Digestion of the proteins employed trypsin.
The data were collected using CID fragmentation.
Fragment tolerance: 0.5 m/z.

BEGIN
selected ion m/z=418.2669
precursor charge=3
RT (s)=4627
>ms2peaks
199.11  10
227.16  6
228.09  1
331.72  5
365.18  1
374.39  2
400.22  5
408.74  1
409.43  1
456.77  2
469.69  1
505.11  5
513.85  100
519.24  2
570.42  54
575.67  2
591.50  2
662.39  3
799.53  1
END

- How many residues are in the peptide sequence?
  It has 11 residues.

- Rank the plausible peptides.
  ILNIHPSLLPK[Label:13C(6)15N(2)] (0.99)

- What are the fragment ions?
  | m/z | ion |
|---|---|
| 513.85 | y9(2+) |
| 570.42 | y10(2+) |
| 199.11 | a2 |
| 227.16 | b2 |
| 400.22 | y7(2+) |
| 331.72 | y6(2+) |
| 662.39 | y6 |
| 456.77 | y8(2+) |
| 799.53 | y7 |